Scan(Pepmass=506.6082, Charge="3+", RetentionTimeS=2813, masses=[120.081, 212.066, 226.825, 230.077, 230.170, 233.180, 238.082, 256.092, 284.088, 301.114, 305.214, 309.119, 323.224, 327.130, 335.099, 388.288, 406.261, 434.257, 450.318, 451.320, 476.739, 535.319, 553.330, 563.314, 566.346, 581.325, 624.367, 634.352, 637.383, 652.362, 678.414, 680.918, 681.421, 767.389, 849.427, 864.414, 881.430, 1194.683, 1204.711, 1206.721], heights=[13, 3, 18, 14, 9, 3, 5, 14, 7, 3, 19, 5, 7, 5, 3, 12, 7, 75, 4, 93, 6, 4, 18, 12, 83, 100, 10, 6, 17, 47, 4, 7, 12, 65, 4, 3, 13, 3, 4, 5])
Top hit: [+304.2071]-EFADNADK[+304.2071] (0.99)
PTMs: a TMTpro tag on the N-terminus and a TMTpro tag on K8
Molecular formula: C54[13C]14H106N12[15N]4O22
Mass error: +0.6 ppm
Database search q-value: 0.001
Measured neutral mass: 1516.803 Da
Order not fixed by the main ion series: none
Explained peaks: {"y1": 451.320, "y2": 566.346, "y3": 637.383, "b1": 434.257, "b2": 581.325, "b3": 652.362, "b4": 767.389, "b5": 881.430, "y5-NH3": 849.427, "b2-H2O": 563.314, "b3-H2O": 634.352, "a1": 406.261, "a2": 553.330, "a3": 624.367, "int DN": 230.077, "int ADN": 301.114, "immonium F": 120.081, "cleaved tag": 305.214}

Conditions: Proteins were digested with trypsin. Which instrument? Orbitrap Fusion Lumos.